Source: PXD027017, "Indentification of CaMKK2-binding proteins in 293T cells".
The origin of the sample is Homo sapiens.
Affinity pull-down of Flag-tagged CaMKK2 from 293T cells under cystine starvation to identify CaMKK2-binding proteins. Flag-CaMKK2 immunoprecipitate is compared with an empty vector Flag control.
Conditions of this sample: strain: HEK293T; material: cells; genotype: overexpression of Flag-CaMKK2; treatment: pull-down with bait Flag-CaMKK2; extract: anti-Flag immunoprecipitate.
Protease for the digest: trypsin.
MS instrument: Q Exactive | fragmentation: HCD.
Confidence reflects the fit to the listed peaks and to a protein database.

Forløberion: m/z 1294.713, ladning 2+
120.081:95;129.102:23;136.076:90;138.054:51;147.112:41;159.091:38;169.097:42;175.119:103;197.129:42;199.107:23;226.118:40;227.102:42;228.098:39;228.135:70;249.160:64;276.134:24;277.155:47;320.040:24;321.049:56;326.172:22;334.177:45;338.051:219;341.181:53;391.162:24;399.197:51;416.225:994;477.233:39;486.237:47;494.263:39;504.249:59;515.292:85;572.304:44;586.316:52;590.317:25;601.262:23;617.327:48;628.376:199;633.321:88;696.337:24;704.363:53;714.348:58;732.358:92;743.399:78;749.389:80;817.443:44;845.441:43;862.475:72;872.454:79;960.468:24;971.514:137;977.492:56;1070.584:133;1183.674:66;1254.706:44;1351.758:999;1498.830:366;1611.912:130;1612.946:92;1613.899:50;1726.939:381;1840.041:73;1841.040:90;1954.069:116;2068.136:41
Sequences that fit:
1. LYGSTLNIDLFPALVVEDLVPGSR	strong
Modifications: none
Elemental formula: C119H190N28O36
Calculated mass: 2587.3898 Da
Matched intensity: 79%
Bond coverage: 18 of 23
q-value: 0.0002
Organism: Homo sapiens
Precursor neutral mass: 2587.411 Da
Residues the ladder does not order: L1-Y2, S4-L6, P21-S23
Explained peaks: 120.08 Imm-F, 136.08 Imm-Y, 169.10 internal-PA, 175.12 y1, 197.13 internal-VP, 228.14 internal-LN, 249.16 a2, 277.16 b2, 334.18 b3, 341.18 internal-VPGS, 399.20 y4-NH3, 416.23 y4, 504.25 b5-H2O, 515.29 y5, 617.33 b6-H2O, 628.38 y6, 732.36 b7-NH3, 743.40 y7, 749.39 b7, 845.44 b8-NH3, 862.48 b8, 872.45 y8, 960.47 b9-NH3, 971.51 y9, 977.49 b9, 1070.58 y10, 1183.67 y11, 1254.71 y12, 1351.76 y13, 1498.83 y14, 1611.91 y15, 1726.94 y16, 1840.04 y17, 1841.04 y17 isotope, 1954.07 y18